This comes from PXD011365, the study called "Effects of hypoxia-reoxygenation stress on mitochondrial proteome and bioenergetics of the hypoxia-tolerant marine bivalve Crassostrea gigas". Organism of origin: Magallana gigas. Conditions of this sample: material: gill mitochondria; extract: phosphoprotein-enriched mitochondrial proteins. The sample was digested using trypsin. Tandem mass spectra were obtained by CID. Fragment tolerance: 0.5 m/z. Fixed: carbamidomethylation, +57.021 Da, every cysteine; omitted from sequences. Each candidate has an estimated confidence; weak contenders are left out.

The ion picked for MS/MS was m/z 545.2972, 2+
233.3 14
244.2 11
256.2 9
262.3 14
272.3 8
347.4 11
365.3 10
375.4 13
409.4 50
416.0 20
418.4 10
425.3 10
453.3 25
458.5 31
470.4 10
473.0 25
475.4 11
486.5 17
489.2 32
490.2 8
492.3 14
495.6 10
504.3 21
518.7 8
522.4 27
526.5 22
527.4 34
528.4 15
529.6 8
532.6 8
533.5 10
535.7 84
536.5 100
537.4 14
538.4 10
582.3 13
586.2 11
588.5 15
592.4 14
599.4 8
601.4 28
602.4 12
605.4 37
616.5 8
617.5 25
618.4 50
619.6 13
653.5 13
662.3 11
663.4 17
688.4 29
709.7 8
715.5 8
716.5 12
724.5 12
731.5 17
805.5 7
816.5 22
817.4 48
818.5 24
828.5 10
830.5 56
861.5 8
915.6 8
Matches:
  SSVQALEISR: 99%
Formula: C45H80N14O17
Calculated mass: 1088.5826 Da
Precursor error: -2.5 ppm
Intensity explained: 24%
Backbone bonds with an ion: 7 of 9
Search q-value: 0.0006
Observed mass: 1088.580 Da
Annotation:
233.3 14 unassigned
244.2 11 y2-H2O
256.2 9 b3-H2O
262.3 14 y2
272.3 8 unassigned
347.4 11 unassigned
365.3 10 unassigned
375.4 13 y3
409.4 50 unassigned
416.0 20 unassigned
418.4 10 unassigned
425.3 10 unassigned
453.3 25 unassigned
458.5 31 y8^2
470.4 10 unassigned
473.0 25 unassigned
475.4 11 unassigned
486.5 17 unassigned
489.2 32 unassigned
490.2 8 unassigned
492.3 14 unassigned
495.6 10 unassigned
504.3 21 y4
518.7 8 unassigned
522.4 27 unassigned
526.5 22 unassigned
527.4 34 unassigned
528.4 15 unassigned
529.6 8 unassigned
532.6 8 unassigned
533.5 10 unassigned
535.7 84 unassigned
536.5 100 precursor-H2O^2
537.4 14 unassigned
538.4 10 unassigned
582.3 13 unassigned
586.2 11 unassigned
588.5 15 unassigned
592.4 14 unassigned
599.4 8 y5-H2O
601.4 28 unassigned
602.4 12 unassigned
605.4 37 unassigned
616.5 8 unassigned
617.5 25 y5
618.4 50 unassigned
619.6 13 unassigned
653.5 13 unassigned
662.3 11 unassigned
663.4 17 unassigned
688.4 29 y6
709.7 8 unassigned
715.5 8 b7
716.5 12 unassigned
724.5 12 unassigned
731.5 17 unassigned
805.5 7 unassigned
816.5 22 y7
817.4 48 unassigned
818.5 24 unassigned
828.5 10 b8
830.5 56 unassigned
861.5 8 unassigned
915.6 8 unassigned